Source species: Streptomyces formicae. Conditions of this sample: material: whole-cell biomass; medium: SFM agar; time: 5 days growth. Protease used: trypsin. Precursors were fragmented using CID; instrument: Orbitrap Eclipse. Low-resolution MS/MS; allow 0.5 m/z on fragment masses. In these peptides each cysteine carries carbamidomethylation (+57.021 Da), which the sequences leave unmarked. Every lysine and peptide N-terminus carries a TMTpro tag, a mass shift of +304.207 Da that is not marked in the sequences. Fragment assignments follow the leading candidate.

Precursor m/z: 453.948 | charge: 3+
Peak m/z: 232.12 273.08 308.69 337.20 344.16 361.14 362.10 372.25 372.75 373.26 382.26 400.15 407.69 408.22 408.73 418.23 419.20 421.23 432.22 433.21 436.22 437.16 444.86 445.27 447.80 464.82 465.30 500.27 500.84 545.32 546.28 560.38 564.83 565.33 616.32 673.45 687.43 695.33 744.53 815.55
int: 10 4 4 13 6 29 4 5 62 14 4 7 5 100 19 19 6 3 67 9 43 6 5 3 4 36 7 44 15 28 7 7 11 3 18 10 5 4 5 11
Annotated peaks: 232.12 y(2) +GR, 361.14 y(3) +E, 432.22 y(4) +A, 545.32 y(5) +L, 273.08 y(5)++, 616.32 y(6) +A, 308.69 y(6)++, 687.43 y(7) +A, 436.22 y(9)++ +AL, 418.23 b(1) +L, 560.38 b(3) +AA, 673.45 b(4) +L, 337.20 b(4)++, 744.53 b(5) +A, 372.75 b(5)++, 815.55 b(6) +A, 408.22 b(6)++, 464.82 b(7)++ +L, 500.27 b(8)++ +A, 564.83 b(9)++ +E, 362.10 y(3) iso1, 419.20 b(1) iso1, 433.21 y(4) iso1, 546.28 y(5) iso1
First choice: LAALAALAEGR [0.99]
Formula: C54[13C]7H107N15[15N]2O17
Calculated mass: 1358.8206 Da
Bonds covered: 9 of 10
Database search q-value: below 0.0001
Source protein: Malonyl CoA-acyl carrier protein transacylase (KY5_7336, A0A291QLK1)